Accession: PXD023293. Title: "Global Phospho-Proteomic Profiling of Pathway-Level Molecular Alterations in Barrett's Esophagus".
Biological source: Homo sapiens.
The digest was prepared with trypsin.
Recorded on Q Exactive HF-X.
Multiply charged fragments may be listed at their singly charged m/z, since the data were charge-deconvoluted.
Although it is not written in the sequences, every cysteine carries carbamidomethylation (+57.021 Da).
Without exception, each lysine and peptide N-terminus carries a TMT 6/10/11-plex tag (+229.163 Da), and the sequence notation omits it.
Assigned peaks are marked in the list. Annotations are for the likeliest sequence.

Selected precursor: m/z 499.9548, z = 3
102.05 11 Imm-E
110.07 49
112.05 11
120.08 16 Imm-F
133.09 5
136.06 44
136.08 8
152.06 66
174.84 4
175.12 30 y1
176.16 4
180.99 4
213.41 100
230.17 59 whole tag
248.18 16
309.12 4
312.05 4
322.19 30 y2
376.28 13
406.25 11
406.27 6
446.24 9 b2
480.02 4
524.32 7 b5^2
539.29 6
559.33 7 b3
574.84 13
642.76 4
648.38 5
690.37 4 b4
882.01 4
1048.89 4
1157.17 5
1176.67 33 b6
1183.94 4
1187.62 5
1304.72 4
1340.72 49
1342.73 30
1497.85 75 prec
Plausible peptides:
#1 ESIMKEFR | 0.99
PTMs: only the fixed ones | Calculated mass: 1496.8427 Da | Error: -0.1 ppm | Backbone bonds with an ion: 6 of 7 | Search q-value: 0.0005 | Precursor neutral mass: 1496.843 Da | Order taken from the database: E1-S2